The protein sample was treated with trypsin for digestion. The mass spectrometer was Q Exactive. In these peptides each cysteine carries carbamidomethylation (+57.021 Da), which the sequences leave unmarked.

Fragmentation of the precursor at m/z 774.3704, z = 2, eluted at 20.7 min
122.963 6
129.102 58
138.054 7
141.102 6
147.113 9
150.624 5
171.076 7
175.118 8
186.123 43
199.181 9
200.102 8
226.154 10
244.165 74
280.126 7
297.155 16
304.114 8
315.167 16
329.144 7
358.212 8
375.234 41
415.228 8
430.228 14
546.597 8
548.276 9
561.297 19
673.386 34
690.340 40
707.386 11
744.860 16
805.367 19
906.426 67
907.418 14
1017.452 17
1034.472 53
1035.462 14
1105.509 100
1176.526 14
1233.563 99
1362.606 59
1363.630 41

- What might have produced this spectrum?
  #1 GKEGAAQTDEADVTR | confident, 99%

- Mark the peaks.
  y1+	175.118
y3+	375.234
y5+	561.297
y6+	690.340
y7+	805.367
y9+	1034.472
y10+	1105.509
y12+	1233.563
y13+	1362.606
b2+	186.123
b3+	315.167
y3-NH3+	358.212
y9-NH3+	1017.452
b3-H2O+	297.155
internal AQ	200.102
internal EGAA	329.144

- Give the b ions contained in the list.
  b2 and b3.

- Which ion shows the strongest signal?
  For m/z 1105.509, the assignment is y10+: the last 10 residues (AQTDEADVTR), charge 1+.

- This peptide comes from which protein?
  Uncharacterized protein (MEDL_10855, A0A8S3QMZ4), residues 173 to 187.